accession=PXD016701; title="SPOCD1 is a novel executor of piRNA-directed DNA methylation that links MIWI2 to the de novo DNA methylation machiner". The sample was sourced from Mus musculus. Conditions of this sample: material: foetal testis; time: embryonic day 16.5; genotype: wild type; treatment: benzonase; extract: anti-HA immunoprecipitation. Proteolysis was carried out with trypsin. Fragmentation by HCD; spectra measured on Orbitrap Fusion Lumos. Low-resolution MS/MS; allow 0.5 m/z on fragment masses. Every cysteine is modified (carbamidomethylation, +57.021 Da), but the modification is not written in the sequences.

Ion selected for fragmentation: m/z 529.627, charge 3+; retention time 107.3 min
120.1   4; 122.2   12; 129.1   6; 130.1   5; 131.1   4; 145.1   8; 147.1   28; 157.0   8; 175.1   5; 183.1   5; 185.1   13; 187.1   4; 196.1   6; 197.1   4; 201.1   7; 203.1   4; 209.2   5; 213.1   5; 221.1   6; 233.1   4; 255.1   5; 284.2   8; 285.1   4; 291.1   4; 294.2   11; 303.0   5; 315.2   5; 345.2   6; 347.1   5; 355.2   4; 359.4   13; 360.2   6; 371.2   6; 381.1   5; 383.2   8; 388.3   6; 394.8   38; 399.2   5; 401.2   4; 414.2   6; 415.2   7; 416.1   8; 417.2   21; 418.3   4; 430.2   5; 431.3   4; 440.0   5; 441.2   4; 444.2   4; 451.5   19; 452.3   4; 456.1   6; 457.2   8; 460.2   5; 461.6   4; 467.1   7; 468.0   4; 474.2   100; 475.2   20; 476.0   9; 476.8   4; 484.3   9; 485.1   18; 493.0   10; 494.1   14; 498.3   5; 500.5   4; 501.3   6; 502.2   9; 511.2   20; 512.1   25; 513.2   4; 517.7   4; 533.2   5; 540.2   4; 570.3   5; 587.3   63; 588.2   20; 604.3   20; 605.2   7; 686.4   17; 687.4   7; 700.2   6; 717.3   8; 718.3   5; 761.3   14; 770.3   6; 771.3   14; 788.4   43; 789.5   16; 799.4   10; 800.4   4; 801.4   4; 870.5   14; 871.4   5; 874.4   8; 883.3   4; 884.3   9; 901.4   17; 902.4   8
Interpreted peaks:
157.0 → y1-H2O+
175.1 → y1+
233.1 → a2+
294.2 → y7++
394.8 → b8++
401.2 → b4-H2O+
417.2 → y5+
418.3 → y5+ iso1
451.5 → b9++
474.2 → y6+
475.2 → y6+ iso1
533.2 → b5+
587.3 → y7+
588.2 → y7+ iso1
604.3 → b6+
605.2 → b6+ iso1
686.4 → y8+
687.4 → y8+ iso1
717.3 → b7+
771.3 → b8-NH3+
788.4 → b8+
789.5 → b8+ iso1
799.4 → y9+
800.4 → y9+ iso1
870.5 → y10+
871.4 → y10+ iso1
901.4 → b9+
902.4 → b9+ iso1
Plausible peptides:
1. M(+15.99)LTGNAIALVLGGGGAR: confident, 99%
Chemical formula: C67H119N21O21S | Monoisotopic mass: 1585.8610 Da | Explained intensity: 50% | Backbone bonds with an ion: 9 of 16 | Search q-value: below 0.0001 | Source protein: Patatin-like phospholipase domain-containing protein 7 (Pnpla7, A2AJ88) | Species: Mus musculus | Observed mass: 1585.859 Da | Residues the ladder does not order: M1-N5, G13-A16